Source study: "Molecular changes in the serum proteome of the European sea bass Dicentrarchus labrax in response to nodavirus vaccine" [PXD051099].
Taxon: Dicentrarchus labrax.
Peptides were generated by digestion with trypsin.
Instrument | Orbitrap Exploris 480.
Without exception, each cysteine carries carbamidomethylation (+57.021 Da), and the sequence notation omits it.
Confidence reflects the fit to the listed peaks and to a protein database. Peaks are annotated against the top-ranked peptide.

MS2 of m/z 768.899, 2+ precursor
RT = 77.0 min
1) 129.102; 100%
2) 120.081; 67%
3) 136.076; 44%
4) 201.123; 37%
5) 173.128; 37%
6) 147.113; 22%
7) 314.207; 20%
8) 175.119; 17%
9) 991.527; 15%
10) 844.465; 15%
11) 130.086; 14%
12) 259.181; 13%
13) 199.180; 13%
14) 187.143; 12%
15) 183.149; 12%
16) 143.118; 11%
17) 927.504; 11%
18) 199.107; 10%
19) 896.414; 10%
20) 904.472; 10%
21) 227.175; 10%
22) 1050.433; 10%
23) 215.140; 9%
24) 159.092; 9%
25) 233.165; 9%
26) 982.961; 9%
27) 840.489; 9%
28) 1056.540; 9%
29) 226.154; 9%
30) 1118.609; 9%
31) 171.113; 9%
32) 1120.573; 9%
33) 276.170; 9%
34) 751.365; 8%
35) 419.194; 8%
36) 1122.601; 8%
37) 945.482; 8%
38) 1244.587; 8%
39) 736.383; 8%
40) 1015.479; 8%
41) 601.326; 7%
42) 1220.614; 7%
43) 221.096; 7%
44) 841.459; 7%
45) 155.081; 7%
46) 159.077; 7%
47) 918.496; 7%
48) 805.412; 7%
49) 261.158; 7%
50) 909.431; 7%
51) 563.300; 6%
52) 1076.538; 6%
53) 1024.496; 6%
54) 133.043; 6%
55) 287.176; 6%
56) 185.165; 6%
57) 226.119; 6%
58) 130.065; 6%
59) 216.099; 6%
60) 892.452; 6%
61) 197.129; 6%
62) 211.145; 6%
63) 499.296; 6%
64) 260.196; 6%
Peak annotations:
y2 +AM	221.096
y4 +PT	419.194
y9	945.482
y10 +M	1076.538
b2 +SI	201.123
b3 +L	314.207
b10	1118.609
a2	173.128
imm(F)	120.081
What it could be:
1. SILFMGKINNPTAM | 90%
Formula: C68H113N17O19S2 | Calculated monoisotopic mass: 1535.7840 Da | Share of listed intensity explained: 24% | From protein: Serpin domain-containing protein (LOC127368456, A0A8C4H2Q1) | Position in protein: 398-411 | Precursor neutral mass: 1535.783 Da | Order not shown by the fragments: S1-I2, G6-N10, P11-T12, A13-M14